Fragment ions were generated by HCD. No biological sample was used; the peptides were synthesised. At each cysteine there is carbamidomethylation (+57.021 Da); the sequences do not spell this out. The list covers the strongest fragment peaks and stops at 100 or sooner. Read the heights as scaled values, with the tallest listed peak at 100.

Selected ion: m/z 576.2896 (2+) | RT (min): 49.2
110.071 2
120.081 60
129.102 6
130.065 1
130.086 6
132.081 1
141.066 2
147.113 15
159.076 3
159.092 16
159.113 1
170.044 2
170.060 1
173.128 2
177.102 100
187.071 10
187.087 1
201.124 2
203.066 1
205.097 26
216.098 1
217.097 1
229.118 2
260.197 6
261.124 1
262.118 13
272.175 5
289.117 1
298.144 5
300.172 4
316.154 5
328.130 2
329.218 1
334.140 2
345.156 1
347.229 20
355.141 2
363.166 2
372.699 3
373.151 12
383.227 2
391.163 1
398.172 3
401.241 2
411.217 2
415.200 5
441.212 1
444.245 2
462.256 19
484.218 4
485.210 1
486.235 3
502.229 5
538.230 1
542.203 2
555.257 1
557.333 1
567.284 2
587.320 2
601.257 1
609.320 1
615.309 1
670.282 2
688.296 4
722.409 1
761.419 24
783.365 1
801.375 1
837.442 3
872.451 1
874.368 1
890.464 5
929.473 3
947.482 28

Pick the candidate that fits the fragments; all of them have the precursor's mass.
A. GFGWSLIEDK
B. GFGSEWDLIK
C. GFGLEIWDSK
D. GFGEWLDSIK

D.

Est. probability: 99%
Marked peaks:
ion	m/z
y1	147.113
y2	260.197
y3	347.229
y4	462.256
y6	761.419
y7	890.464
y8	947.482
b2	205.097
b3	262.118
b4	391.163
y1-H2O	129.102
y1-NH3	130.086
y3-H2O	329.218
y4-H2O	444.245
y5-H2O	557.333
y6-NH3²⁺	372.699
y7-H2O	872.451
y8-H2O	929.473
b2-H2O	187.087
b4-H2O	373.151
b8-H2O	874.368
a2	177.102
a4	363.166
parent-H2O²⁺	567.284
internal GE-CO	159.076
internal SI-CO	173.128
internal GE	187.071
internal SI	201.124
internal DS	203.066
internal LD	229.118
internal WL-CO	272.175
internal WL	300.172
internal FGE	334.140
internal WLD	415.200
internal GEWL	486.235
internal WLDS	502.229
immonium F	120.081
immonium W	159.092